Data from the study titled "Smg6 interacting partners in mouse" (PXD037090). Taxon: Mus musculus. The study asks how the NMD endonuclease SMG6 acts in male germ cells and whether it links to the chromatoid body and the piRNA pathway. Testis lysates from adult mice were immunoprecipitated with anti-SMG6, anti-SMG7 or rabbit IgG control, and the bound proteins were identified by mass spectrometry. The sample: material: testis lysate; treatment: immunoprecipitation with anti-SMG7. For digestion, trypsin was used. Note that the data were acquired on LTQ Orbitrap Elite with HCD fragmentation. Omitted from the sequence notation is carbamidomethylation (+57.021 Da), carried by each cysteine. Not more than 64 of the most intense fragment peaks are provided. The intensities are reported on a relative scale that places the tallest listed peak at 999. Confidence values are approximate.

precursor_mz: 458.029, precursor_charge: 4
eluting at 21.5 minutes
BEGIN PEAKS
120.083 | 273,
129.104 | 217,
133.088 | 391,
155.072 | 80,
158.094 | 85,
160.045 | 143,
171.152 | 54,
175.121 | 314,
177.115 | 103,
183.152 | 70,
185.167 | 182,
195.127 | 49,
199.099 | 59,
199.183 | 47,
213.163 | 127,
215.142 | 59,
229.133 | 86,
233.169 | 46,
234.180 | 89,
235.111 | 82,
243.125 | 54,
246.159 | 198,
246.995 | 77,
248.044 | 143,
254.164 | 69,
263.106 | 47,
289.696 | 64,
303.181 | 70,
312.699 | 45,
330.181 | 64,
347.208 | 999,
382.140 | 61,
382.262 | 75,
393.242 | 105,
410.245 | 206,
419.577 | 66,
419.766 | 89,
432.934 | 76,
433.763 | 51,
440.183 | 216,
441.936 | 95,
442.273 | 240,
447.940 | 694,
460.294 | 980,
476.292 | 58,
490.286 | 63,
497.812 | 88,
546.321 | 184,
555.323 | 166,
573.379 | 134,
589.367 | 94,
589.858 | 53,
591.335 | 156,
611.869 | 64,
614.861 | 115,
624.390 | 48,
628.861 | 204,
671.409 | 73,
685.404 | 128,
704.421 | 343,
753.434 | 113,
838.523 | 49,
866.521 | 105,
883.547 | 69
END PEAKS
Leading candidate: KIVM[Oxidation]HKIRPHIATLR
Estimated probability: 0.90
Modifications: oxidation on M4
Theoretical neutral mass: 1828.0982 Da
Explained intensity: 44%
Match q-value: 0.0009
Taxon: Mus musculus
Precursor neutral mass: 1828.087 Da
Residues whose order the peaks leave open: K1-M4, H5-K6, R8-H10, T13-L14
Annotated peaks: {"175.121": "y1", "195.127": "y3^2", "460.294": "y4", "573.379": "y5", "671.409": "y11^2", "447.940": "y11^3", "753.434": "b6", "866.521": "b7", "433.763": "b7^2", "628.861": "b10^2", "419.577": "b10^3", "685.404": "b11^2", "158.094": "y1-17", "442.273": "y4-18", "347.208": "y6-17^2", "838.523": "a7"}